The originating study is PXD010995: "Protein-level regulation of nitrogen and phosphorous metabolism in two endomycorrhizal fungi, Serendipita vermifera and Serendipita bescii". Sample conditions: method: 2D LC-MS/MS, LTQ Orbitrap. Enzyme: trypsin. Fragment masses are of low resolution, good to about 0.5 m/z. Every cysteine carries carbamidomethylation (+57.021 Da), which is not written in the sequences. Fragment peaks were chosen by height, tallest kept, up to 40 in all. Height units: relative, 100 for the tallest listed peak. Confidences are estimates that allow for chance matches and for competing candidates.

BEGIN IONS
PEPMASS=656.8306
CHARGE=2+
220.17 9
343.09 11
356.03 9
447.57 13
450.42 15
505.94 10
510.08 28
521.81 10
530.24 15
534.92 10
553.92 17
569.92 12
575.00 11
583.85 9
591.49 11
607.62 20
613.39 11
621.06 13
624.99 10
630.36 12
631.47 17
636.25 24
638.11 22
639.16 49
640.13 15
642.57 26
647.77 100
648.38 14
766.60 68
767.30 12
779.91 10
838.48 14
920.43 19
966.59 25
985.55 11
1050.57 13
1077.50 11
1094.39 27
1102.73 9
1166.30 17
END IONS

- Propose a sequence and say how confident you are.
  AM[Oxidation]QSLTSQGFVK
ID confidence: 99%
Other contenders: none found

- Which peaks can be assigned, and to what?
  450.42: y4; 530.24: b5-NH3; 630.36: b6-H2O; 631.47: b6-NH3; 647.77: precursor-H2O²⁺; 766.60: y7; 920.43: b9; 966.59: y9; 1050.57: b10-NH3

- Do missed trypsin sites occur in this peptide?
  Missed cleavages: none.